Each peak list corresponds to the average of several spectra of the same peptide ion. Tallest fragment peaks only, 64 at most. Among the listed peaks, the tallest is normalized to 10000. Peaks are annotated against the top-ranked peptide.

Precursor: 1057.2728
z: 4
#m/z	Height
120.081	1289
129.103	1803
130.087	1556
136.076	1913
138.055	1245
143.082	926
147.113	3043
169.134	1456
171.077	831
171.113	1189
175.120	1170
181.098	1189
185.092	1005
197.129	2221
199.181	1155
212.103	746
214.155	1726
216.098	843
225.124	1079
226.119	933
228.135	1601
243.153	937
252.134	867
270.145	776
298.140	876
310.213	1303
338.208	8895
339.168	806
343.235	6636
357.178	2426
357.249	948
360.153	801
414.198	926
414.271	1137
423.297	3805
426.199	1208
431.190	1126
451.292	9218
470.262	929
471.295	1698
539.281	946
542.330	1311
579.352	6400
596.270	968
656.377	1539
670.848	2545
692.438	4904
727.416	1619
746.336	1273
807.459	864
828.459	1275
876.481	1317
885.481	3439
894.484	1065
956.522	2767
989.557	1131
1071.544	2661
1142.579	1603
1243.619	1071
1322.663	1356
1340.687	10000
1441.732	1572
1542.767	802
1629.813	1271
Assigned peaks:
ion	m/z
y1-H2O	129.103
y1-NH3	130.087
int(AA)	143.082
y1	147.113
int(VA)	171.113
a2	197.129
int(QS)	216.098
b2	225.124
int(GAP)	226.119
int(GVA)	228.135
int(PTA-H2O)	252.134
int(PTA)	270.145
a3	310.213
b3	338.208
y3	343.235
int(QID)	357.178
y4	414.271
a4	423.297
b4	451.292
int(LQID)	470.262
y5	471.295
y6	542.330
b5	579.352
y7	656.377
y15 2+	670.848
b6	692.438
y8	727.416
b7	807.459
y9	828.459
b8-H2O	876.481
y10	885.481
b8	894.484
y11	956.522
b9-H2O	989.557
y12	1071.544
y13	1142.579
y14	1243.619
y15-H2O	1322.663
y15	1340.687
y16	1441.732
y17	1542.767
y18	1629.813
Peptide call: Q[-17.0265]ILLQIDSLSSGGAAAQSTSGDQSGVAASTTPTADAGTANAGAPVK (confident)
PTMs: cyclisation to pyroglutamate on Q1; Elemental formula: C175H289N51O70; Intensity explained: 81%; Cleavages seen: 24 of 45; Order not shown by the fragments: Q1-I2, L9-A28, P44-V45

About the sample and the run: Species: Escherichia coli. Ions fragmented via HCD.